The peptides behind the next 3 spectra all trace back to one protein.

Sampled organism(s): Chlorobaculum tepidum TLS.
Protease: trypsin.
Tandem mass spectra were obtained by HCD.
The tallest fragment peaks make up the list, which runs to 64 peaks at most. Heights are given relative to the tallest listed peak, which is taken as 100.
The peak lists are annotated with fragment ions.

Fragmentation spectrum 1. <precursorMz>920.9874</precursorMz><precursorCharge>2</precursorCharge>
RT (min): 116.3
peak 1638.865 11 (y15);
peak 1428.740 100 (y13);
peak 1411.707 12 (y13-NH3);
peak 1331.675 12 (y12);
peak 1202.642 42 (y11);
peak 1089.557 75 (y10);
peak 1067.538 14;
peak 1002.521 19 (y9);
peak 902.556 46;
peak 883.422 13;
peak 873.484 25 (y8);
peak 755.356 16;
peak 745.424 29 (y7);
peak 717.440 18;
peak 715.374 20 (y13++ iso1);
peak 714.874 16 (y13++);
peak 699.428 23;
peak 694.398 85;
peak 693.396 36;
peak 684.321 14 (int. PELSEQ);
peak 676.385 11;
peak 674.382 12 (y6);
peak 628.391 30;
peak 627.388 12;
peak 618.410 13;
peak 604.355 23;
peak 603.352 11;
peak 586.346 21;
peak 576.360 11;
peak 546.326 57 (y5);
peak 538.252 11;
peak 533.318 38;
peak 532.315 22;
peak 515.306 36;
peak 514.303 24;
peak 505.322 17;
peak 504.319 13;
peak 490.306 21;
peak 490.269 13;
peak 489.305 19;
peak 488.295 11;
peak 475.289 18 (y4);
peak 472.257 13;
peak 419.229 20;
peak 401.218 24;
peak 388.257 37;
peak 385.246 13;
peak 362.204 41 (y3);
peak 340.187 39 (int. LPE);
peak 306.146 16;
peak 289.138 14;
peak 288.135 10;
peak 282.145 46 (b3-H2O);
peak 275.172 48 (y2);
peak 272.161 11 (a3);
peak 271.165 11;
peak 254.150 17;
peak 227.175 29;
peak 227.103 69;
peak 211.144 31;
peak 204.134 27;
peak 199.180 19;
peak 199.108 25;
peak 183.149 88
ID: TTPLPELSEQAQALSQK, probability 99%

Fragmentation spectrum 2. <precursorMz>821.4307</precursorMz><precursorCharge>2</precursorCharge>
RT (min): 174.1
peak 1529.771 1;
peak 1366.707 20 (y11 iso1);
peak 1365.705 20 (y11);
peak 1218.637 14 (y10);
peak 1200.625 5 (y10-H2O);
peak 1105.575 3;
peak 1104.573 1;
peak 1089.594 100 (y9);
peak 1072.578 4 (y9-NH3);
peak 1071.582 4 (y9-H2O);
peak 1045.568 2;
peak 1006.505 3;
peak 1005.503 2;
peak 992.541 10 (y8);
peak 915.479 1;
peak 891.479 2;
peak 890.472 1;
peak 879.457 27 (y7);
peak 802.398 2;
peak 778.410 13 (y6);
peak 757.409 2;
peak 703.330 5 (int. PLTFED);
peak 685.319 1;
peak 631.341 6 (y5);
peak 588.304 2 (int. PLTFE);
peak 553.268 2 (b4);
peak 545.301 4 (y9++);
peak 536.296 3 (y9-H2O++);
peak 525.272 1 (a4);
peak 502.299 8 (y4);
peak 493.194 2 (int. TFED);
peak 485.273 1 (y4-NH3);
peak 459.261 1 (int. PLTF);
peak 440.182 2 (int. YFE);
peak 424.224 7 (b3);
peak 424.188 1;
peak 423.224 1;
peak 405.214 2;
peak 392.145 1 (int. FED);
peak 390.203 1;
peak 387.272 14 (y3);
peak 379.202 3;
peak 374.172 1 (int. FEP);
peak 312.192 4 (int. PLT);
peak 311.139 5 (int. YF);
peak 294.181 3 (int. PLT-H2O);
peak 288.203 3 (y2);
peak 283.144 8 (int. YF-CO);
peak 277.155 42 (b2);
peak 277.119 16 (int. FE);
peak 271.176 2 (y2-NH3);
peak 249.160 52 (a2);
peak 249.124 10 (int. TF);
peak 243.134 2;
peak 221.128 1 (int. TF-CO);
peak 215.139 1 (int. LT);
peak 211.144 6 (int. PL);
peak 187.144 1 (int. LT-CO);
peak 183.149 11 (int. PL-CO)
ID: LYFEPLTFEDVIR, probability 99%

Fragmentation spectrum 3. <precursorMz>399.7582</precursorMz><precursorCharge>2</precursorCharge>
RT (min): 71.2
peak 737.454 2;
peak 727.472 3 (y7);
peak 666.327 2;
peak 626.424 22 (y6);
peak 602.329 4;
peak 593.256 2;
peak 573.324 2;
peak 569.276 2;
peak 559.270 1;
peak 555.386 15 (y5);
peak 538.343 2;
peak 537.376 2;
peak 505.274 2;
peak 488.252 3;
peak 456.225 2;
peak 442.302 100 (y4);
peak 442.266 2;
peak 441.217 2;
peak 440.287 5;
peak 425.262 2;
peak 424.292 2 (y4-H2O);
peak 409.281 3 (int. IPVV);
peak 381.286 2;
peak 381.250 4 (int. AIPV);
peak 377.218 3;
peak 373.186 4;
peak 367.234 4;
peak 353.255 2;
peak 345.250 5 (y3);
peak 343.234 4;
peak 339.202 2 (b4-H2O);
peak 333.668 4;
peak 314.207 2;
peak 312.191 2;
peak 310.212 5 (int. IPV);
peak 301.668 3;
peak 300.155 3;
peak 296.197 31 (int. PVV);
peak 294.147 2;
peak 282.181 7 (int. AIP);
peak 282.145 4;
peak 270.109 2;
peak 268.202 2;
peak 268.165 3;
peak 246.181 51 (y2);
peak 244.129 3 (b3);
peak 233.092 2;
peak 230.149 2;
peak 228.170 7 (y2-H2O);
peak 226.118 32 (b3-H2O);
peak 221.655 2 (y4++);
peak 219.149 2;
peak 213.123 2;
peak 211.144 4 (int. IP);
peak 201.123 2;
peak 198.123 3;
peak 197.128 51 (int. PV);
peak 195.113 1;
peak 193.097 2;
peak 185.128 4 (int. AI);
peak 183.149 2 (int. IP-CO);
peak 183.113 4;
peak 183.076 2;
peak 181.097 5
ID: ATAIPVVK, probability 99%

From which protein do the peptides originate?
Carbamoyl-phosphate synthase, large subunit (carB2, Q8KC34).

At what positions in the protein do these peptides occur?
TTPLPELSEQAQALSQK (2-18), LYFEPLTFEDVIR (150-162), ATAIPVVK (390-397).

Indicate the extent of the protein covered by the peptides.
Coverage 6% (38/618 residues).